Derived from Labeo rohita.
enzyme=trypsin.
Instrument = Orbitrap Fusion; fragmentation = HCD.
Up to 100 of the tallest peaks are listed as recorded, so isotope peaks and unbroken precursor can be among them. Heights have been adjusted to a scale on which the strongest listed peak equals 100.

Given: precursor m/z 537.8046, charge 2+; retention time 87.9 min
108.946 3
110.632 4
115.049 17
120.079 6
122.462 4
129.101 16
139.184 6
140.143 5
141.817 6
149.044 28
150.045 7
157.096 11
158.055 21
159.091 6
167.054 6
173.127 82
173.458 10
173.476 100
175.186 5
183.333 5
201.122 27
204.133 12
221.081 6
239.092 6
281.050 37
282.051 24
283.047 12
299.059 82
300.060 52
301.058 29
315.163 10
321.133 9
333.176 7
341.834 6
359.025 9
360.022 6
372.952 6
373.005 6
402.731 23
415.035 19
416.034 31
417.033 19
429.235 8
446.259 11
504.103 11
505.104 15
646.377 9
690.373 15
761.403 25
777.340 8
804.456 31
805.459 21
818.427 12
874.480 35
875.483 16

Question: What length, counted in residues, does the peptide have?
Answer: 10 residues long.

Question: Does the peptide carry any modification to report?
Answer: The answer is no.

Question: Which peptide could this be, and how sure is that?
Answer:
1. SILDSLLEGK | 99%

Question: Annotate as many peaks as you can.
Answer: 129.101 y_1-H2O, 173.127 a_2, 201.122 b_2, 204.133 y_2, 315.163 y_3-H2O, 333.176 y_3, 429.235 b_4, 446.259 y_4, 646.377 y_6, 761.403 y_7, 874.480 y_8, 875.483 y_8 13C

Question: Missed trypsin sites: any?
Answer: No, none.

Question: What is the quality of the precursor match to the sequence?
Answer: Calculated m/z 537.8057 implies an error of -2.0 ppm.

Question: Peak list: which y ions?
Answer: y2, y3, y4, y6, y7 and y8.